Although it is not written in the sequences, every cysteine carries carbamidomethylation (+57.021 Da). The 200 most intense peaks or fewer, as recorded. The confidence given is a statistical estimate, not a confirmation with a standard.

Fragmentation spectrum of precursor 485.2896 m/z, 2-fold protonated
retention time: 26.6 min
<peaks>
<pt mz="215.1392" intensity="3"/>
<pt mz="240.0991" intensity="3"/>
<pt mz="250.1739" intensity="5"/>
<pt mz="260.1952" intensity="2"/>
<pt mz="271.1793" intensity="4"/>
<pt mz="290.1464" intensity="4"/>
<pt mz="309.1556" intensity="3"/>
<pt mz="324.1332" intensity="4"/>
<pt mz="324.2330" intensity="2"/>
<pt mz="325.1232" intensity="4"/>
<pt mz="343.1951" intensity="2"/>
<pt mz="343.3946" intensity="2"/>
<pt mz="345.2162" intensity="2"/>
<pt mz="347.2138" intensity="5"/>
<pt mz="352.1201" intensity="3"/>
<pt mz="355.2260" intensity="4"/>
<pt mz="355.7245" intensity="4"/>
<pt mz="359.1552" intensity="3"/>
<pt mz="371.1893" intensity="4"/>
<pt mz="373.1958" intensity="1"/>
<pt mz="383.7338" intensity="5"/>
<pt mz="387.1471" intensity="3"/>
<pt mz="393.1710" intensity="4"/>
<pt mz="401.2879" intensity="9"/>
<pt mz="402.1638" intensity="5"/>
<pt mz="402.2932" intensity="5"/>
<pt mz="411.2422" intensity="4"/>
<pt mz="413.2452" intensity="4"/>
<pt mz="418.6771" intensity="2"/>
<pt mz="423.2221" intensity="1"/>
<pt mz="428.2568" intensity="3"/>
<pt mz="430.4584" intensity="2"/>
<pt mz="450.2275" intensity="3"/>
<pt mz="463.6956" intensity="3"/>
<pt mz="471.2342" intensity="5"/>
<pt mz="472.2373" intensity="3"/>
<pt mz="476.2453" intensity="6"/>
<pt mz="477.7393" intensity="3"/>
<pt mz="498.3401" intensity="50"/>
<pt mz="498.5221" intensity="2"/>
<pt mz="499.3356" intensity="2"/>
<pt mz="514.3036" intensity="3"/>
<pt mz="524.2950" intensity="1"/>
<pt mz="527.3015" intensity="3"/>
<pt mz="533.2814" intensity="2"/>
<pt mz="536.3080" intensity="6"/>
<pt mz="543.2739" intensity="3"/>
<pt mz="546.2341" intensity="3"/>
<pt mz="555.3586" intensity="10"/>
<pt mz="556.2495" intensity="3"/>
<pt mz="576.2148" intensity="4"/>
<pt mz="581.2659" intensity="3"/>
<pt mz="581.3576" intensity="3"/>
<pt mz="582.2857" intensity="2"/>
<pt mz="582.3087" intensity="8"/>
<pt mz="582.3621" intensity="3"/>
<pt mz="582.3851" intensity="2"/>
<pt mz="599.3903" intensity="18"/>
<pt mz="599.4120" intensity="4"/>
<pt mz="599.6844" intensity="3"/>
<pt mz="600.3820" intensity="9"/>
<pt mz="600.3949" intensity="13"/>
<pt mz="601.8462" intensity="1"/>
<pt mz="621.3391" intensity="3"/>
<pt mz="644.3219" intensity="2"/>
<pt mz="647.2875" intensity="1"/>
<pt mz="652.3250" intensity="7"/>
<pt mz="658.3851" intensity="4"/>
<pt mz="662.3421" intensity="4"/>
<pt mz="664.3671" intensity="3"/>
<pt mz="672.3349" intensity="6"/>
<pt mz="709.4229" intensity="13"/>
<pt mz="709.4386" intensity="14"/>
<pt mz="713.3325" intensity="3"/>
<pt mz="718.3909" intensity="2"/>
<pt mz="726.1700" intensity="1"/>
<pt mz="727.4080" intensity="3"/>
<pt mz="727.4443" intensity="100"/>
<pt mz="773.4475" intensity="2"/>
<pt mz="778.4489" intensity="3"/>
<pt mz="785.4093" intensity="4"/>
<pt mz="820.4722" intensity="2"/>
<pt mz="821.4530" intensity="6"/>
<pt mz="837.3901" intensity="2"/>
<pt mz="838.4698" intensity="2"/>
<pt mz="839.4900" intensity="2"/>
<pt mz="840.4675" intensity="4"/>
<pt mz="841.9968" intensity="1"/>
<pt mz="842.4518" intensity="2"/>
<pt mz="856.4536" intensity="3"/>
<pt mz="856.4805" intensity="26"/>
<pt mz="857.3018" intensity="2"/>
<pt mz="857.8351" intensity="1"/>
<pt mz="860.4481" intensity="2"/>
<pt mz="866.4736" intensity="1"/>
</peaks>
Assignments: 401.2879: y3; 498.3401: y4; 599.3903: y5; 727.4443: y6; 856.4805: y7; 371.1893: b3; 271.1793: y2-NH3; 582.3621: y5-NH3; 709.4386: y6-H2O; 355.2260: y6-H2O++; 838.4698: y7-H2O; 664.3671: b6-H2O; 778.4489: b7-NH3; 215.1392: a2; 343.1951: a3; 359.1552: int. EQT
Top hit: LEQTPLIR
ID confidence: near certain
Chemical formula: C43H76N12O13; Intensity explained: 47%; Source protein: 3-oxoacyl-ACP synthase (CCNA_00907, A0A0H3C839); Taxon: Caulobacter vibrioides; Residues the ladder does not order: L6-R8

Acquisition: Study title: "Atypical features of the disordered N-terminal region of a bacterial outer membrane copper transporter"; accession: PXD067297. Sample origin: Caulobacter vibrioides NA1000. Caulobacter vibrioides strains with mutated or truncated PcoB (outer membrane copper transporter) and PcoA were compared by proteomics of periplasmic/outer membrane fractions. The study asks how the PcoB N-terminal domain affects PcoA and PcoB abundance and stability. Sample conditions: strain: NA1000; medium: PYE. The proteins underwent trypsin digestion. Instrument used: timsTOF Pro.